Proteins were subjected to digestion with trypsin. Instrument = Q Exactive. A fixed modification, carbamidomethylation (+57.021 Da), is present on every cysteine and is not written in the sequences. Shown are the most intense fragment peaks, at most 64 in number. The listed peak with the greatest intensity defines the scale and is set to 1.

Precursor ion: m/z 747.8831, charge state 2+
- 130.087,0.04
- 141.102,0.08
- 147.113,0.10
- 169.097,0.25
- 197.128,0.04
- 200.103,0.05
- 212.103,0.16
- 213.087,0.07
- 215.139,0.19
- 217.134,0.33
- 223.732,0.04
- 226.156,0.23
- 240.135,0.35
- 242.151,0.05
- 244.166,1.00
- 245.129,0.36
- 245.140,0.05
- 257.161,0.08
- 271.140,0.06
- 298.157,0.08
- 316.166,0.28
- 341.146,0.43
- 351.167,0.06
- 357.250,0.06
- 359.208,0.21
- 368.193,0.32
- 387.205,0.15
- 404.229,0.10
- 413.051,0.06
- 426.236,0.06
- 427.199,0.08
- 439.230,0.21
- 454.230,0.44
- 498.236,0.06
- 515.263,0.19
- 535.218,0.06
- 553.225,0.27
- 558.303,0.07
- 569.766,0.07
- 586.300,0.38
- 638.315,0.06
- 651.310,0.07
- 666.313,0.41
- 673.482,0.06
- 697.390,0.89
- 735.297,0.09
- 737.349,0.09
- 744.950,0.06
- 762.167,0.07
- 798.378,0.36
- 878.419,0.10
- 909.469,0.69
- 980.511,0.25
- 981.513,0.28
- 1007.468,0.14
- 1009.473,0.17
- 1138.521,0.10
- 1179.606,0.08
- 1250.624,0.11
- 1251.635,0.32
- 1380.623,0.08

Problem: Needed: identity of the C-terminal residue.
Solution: That is lysine (K).

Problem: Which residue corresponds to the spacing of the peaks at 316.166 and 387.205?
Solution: The step is 71.039; alanine (A) has residue mass 71.037 and matches it.

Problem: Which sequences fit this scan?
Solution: FPAAQAPDPNEIPK
Confidence in the match: 0.95

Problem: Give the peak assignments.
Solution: 147.113 -> y1, 244.166 -> y2, 357.250 -> y3, 697.390 -> y6, 909.469 -> y8, 980.511 -> y9, 1179.606 -> y11, 245.129 -> b2, 316.166 -> b3, 387.205 -> b4, 515.263 -> b5, 586.300 -> b6, 798.378 -> b8, 1009.473 -> b10, 1138.521 -> b11, 130.087 -> y1-NH3, 226.156 -> y2-H2O, 298.157 -> b3-H2O, 498.236 -> b5-NH3, 217.134 -> a2, 359.208 -> a4, 558.303 -> a6, 141.102 -> PA-CO internal, 169.097 -> PA internal, 200.103 -> AQ internal, 212.103 -> PN internal, 213.087 -> PD internal, 240.135 -> PAA internal, 271.140 -> AAQ internal, 341.146 -> PNE internal, 368.193 -> PAAQ internal, 439.230 -> PAAQA internal, 454.230 -> PNEI internal, 553.225 -> PDPNE internal, 666.313 -> PDPNEI internal, 981.513 -> y9+i

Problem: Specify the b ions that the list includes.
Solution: b2, b3, b4, b5, b6, b8, b10 and b11.